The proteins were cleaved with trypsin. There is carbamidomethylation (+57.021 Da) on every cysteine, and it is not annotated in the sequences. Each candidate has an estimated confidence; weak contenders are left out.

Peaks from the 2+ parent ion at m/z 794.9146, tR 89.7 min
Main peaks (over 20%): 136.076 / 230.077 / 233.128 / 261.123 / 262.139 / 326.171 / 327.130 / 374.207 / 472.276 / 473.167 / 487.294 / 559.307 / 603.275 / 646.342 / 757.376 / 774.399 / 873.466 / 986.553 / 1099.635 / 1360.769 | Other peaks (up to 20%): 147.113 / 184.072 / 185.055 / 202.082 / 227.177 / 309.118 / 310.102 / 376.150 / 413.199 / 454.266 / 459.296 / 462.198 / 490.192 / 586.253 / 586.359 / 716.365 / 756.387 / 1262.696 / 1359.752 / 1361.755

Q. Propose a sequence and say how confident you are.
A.
1) NDPYLLVQSSPLDK	99%

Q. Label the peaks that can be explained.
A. imm Y (136.076); y1 (147.113); a2 (202.082); internal LL (227.177); b2 (230.077); internal PY-28 (233.128); internal PY (261.123); y2 (262.139); b3-18 (309.118); b3-17 (310.102); internal PLD (326.171); b3 (327.130); internal PYL (374.207); internal DPY (376.150); y4-18 (454.266); a4 (462.198); y4 (472.276); b4-17 (473.167); internal PYLL (487.294); b4 (490.192); y5 (559.307); b5-17 (586.253); internal PYLLV (586.359); b5 (603.275); y6 (646.342); b6 (716.365); y7-18 (756.387); y7-17 (757.376); y7 (774.399); y8 (873.466); y9 (986.553); y10 (1099.635); y11 (1262.696); y12 (1359.752)